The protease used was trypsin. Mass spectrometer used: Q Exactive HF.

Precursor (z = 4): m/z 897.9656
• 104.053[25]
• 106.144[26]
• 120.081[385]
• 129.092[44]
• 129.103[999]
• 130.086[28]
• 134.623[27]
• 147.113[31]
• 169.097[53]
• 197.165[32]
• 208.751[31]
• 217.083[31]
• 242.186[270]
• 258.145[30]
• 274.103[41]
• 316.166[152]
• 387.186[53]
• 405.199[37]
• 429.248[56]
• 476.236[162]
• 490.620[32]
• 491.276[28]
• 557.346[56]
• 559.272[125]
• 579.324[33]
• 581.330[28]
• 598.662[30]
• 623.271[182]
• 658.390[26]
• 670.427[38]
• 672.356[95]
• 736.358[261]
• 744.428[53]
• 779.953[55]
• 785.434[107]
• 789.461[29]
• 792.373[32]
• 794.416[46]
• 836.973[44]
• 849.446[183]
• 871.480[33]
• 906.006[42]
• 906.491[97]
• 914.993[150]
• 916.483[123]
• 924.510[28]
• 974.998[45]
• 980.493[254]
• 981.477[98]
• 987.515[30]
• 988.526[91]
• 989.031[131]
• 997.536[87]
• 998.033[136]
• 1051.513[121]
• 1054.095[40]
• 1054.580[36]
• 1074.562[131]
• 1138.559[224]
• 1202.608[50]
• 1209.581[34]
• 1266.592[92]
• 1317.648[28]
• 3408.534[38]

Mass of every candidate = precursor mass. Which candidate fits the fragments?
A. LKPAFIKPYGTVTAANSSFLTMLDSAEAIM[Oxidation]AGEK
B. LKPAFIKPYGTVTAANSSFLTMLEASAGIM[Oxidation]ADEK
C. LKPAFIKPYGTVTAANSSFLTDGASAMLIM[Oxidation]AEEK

Answer: C, LKPAFIKPYGTVTAANSSFLTDGASAMLIM[Oxidation]AEEK. Ion matches (b and y): 11 for A, 11 for B and 20 for C.

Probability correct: 0.99
Fragment ions: 104.053 is imm. M, 120.081 is imm. F, 129.103 is y1-H2O, 130.086 is y1-NH3, 147.113 is y1, 169.097 is internal-PA, 217.083 is internal-TD, 242.186 is b2, 258.145 is y2-H2O, 274.103 is internal-TDG, 316.166 is internal-PAF, 387.186 is y3-H2O, 405.199 is y3, 429.248 is internal-PAFI, 476.236 is y4, 557.346 is b5, 559.272 is y5-CH4SO, 623.271 is y5, 658.390 is b12(2+), 670.427 is b6, 672.356 is y6-CH4SO, 736.358 is y6, 744.428 is b14(2+), 779.953 is b15(2+), 836.973 is b16(2+), 849.446 is y7, 871.480 is b17-H2O(2+), 914.993 is b18-H2O(2+), 916.483 is y8-CH4SO, 980.493 is y8, 987.515 is y9-CH4SO, 988.526 is b19-H2O(2+), 989.031 is b19-NH3(2+), 997.536 is b19(2+), 998.033 is b19(2+)+i, 1051.513 is y9, 1054.095 is b20(2+), 1138.559 is y10, 1202.608 is y12-CH4SO, 1209.581 is y11, 1266.592 is y12